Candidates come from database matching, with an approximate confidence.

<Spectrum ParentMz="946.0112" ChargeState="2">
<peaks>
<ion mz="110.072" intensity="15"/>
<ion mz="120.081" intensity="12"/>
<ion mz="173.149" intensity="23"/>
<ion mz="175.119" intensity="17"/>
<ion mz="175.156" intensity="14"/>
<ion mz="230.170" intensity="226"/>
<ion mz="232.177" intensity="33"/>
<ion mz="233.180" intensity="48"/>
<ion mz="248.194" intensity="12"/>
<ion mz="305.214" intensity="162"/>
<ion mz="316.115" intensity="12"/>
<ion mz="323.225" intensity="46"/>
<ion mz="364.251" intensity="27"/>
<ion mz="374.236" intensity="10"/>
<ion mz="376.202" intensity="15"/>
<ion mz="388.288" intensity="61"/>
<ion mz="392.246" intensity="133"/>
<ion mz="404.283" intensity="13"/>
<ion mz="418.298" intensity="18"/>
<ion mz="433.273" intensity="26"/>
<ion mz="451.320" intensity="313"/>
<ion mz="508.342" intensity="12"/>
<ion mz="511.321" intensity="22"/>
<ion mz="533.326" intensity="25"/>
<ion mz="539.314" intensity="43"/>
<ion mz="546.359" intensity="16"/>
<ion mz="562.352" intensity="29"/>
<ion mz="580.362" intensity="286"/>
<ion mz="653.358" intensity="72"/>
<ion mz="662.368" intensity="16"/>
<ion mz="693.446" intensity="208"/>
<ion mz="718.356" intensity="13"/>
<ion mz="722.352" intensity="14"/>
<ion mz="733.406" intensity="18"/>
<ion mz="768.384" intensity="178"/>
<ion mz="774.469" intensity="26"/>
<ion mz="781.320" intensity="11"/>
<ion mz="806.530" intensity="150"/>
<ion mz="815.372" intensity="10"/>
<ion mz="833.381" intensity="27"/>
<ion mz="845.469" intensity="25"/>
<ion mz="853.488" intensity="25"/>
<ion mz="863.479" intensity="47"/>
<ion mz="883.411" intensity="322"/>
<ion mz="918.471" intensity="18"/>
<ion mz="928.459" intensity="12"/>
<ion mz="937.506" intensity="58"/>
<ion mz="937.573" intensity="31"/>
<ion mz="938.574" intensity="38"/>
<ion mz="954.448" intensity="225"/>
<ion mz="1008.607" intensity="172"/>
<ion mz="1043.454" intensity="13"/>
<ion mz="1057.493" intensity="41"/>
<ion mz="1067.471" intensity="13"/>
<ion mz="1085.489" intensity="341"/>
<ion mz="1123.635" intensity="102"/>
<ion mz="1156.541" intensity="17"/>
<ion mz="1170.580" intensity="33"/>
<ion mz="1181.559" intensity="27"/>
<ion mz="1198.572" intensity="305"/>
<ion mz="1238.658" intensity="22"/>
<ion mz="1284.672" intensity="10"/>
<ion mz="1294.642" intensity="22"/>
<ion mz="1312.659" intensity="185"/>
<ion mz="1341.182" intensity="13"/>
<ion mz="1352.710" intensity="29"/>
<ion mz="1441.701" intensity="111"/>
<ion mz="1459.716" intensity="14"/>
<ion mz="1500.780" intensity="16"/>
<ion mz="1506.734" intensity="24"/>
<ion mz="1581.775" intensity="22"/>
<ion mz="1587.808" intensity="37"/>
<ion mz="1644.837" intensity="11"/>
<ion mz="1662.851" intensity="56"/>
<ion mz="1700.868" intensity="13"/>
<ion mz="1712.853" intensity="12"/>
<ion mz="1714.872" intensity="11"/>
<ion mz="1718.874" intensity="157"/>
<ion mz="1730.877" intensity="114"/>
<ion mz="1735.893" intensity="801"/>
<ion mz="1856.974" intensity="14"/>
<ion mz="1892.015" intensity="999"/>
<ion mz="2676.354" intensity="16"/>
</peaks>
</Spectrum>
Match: [TMTpro]-SFNDDAMLIEK[TMTpro]
How sure: 0.99
Modified residues: a TMTpro tag on the N-terminus and a TMTpro tag on K11
Chemical formula: C71[13C]14H137N15[15N]4O26S
Monoisotopic mass: 1890.0054 Da
Precursor mass error: +1.3 ppm
Share of listed intensity explained: 47%
Bonds covered: 10 of 10
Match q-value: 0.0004
Protein match: Methylcrotonoyl-CoA carboxylase subunit alpha, mitochondrial (MCCC1, A0A9F2KUX8)
Position in protein: 174-184
Species: Python bivittatus
Labelled peaks: 120.081 immonium F, 305.214 tag ion, 364.251 a_1+, 392.246 b_1+, 451.320 y_1+, 511.321 a_2+, 539.314 b_2+, 562.352 y_2-H2O+, 580.362 y_2+, 653.358 b_3+, 693.446 y_3+, 768.384 b_4+, 806.530 y_4+, 883.411 b_5+, 937.573 y_5+, 954.448 b_6+, 1008.607 y_6+, 1057.493 a_7+, 1067.471 b_7-H2O+, 1085.489 b_7+, 1123.635 y_7+, 1170.580 a_8+, 1198.572 b_8+, 1238.658 y_8+, 1294.642 b_9-NH3+, 1352.710 y_9+

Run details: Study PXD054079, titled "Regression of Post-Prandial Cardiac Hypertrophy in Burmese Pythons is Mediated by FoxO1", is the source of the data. The biological material was derived from Python bivittatus. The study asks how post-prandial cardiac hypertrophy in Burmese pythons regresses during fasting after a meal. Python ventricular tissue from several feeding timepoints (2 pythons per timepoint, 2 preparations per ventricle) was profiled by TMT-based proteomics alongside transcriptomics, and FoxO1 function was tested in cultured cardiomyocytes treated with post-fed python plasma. The sample: material: heart ventricle tissue; mixed: pooled feeding timepoints (TMT multiplex). Enzyme used for proteolysis: trypsin. Spectrometer: Q Exactive HF-X. The peak lists were processed by MaxQuant, which moves fragments of known charge to their 1+ m/z.